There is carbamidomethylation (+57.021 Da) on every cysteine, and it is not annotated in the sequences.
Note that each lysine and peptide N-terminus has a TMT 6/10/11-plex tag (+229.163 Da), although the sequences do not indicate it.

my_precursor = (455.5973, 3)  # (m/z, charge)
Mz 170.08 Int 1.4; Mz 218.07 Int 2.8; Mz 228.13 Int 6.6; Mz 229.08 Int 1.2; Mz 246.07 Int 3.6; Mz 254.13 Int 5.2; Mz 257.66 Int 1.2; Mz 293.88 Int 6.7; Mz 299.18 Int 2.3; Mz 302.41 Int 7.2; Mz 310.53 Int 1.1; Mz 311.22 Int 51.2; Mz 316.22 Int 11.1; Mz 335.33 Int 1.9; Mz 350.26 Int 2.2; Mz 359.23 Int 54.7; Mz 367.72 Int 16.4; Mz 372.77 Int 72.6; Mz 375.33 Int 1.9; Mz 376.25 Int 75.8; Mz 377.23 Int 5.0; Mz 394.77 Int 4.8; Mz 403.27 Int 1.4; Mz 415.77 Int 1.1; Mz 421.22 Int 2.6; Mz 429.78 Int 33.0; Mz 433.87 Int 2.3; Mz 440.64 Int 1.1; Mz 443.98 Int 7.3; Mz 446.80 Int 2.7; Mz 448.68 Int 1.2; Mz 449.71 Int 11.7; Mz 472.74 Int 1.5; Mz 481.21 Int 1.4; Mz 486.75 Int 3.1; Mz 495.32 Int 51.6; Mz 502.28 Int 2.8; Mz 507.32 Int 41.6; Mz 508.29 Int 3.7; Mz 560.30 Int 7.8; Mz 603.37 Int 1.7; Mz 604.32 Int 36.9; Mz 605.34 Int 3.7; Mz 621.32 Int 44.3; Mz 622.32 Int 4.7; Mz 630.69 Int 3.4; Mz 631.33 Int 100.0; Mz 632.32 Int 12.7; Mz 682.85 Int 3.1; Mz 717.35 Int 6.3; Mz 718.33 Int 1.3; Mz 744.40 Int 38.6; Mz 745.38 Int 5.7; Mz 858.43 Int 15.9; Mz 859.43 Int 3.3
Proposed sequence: SGWALNMK
Assignment confidence: almost certain
Modified residues: only the fixed ones
Molecular formula: C56[13C]8H103N13[15N]2O15S
Precursor mass error: +0.9 ppm
Intensity explained: 83%
Cleavages seen: 5 of 7
From protein: Tyrosine-protein kinase CSK (CSK, P41240)
Taxon: Homo sapiens
Observed mass: 1363.770 Da
Order not fixed by the main ion series: S1-W3
Identified fragments:
376.25  y1
507.32  y2
254.13  y2^2
621.32  y3
311.22  y3^2
367.72  y4^2
560.30  b3
631.33  b4
316.22  b4^2
744.40  b5
372.77  b5^2
858.43  b6
429.78  b6^2
495.32  b7^2
604.32  y3-17
717.35  y4-17
449.71  parent-18^3
377.23  y1 13C
508.29  y2 13C
605.34  y3-17 13C
622.32  y3 13C
632.32  b4 13C
718.33  y4-17 13C
745.38  b5 13C
859.43  b6 13C

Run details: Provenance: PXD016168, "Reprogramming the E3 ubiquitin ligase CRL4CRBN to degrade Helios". The sample was taken from Homo sapiens. Digestion enzyme: trypsin. The peptide ions were fragmented by CID; the mass spectrometer was Orbitrap Fusion Lumos. Low-resolution MS/MS; allow 0.5 m/z on fragment masses.